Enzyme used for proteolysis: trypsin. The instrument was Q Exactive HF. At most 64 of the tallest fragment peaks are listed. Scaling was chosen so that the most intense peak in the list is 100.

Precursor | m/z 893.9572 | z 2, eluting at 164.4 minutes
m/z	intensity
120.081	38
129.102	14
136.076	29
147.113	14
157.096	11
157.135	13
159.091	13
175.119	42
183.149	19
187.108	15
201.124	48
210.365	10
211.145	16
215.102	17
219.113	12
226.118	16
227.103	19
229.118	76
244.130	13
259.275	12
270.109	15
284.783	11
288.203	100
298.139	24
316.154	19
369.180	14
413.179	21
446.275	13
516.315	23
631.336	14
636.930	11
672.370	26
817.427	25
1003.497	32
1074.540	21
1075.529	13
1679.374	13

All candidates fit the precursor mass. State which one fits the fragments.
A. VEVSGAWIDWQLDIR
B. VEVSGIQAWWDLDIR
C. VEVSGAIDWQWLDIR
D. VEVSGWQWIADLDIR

B fits best.

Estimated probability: 0.98
Interpreted peaks: 288.203: y2+ | 229.118: b2+ | 201.124: a2+ | 175.119: y1+ | 1003.497: y7+ | 817.427: y6+ | 516.315: y4+ | 1074.540: y8+ | 226.118: internal-VSG-H2O | 187.108: internal-VS | 631.336: y5+ | 244.130: internal-VSG | 159.091: imm. W